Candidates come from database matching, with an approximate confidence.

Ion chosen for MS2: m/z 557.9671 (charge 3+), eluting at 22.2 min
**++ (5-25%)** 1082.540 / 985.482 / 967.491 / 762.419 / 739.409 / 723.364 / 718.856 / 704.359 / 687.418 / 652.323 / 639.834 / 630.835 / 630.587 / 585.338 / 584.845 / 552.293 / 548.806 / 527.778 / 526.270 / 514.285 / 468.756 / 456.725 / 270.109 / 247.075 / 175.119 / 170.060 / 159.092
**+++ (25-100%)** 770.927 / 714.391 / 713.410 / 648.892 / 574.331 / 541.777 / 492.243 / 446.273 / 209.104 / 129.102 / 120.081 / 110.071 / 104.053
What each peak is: {"175.119": "y1 +R", "446.273": "y4 +TLG", "574.331": "y5 +Q", "687.418": "y6 +I", "584.845": "y10++", "648.892": "y11++ +K", "713.410": "y12++ +E", "770.927": "y13++ +D", "514.285": "y13+++", "247.075": "b2 +MD", "985.482": "b8", "762.419": "y13-NH3++", "552.293": "parent-NH3+++", "104.053": "imm(M)"}
Match: MDEKRPLDIQTLGR [confident]
PTMs: none; Intensity explained: 43%; Backbone bonds with an ion: 8 of 13; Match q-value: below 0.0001; Neutral mass: 1670.879 Da; Order not shown by the fragments: R5-D8, T11-G13

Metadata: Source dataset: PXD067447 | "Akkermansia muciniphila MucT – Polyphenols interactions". The biological material was derived from Akkermansia muciniphila ATCC BAA-835. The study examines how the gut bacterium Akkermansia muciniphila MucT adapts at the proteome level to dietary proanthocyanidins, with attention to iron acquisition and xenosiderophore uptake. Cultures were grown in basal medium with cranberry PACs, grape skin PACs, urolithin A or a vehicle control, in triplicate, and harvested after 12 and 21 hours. Recorded for this sample: strain: MucT (ATCC BAA-835); material: cells; medium: basal medium; treatment: vehicle control; time: 21 h. The proteins underwent trypsin digestion. MS instrument: Orbitrap Exploris 480 | fragmentation: HCD.